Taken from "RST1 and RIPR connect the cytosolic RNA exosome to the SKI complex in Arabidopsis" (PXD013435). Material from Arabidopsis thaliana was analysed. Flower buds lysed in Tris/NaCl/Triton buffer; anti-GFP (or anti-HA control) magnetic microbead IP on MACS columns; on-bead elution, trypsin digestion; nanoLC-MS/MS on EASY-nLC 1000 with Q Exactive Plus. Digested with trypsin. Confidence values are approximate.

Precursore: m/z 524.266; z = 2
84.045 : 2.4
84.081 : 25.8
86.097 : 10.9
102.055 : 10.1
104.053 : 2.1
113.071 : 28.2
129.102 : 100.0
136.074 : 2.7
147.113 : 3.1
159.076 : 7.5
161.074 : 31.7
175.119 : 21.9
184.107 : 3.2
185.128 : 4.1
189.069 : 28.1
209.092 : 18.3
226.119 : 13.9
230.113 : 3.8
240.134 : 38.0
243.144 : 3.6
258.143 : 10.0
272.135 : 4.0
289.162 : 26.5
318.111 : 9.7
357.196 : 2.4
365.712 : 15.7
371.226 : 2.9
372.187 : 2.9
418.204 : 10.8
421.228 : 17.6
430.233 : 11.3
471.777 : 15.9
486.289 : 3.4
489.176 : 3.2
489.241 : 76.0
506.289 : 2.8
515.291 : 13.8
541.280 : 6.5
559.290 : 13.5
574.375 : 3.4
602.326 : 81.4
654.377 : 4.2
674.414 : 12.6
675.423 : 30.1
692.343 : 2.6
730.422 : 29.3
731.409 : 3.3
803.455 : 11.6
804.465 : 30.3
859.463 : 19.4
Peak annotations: 602.326 y5, 489.241 y4, 240.134 internal EK-H2O, 161.074 a2, 730.422 y6, 189.069 b2, 289.162 y2, 84.081 immonium K-NH3, 175.119 y1, 859.463 y7, 421.228 y7-H2O²⁺, 365.712 y6²⁺, 559.290 b5, 430.233 y7²⁺, 86.097 immonium L/I, 418.204 y3, 102.055 immonium E, 258.143 internal EK, 318.111 b3, 541.280 b5-H2O, 185.128 internal IA, 272.135 y2-NH3, 371.226 internal EKI, 84.045 immonium E-H2O, 357.196 y6-NH3²⁺, 104.053 immonium M
Potential peptides: {"GMEKIAENR": "99%"}
Modifications: none | Molecular formula: C42H74N14O15S | Theoretical neutral mass: 1046.5179 Da | Bond coverage: 7 of 8 | Protein: NAD(P)H-quinone oxidoreductase subunit H, chloroplastic (ndhH, P56753) | Residues: 50-58 | Protein's organism: Arabidopsis thaliana | Stretches of unproven order: G1-M2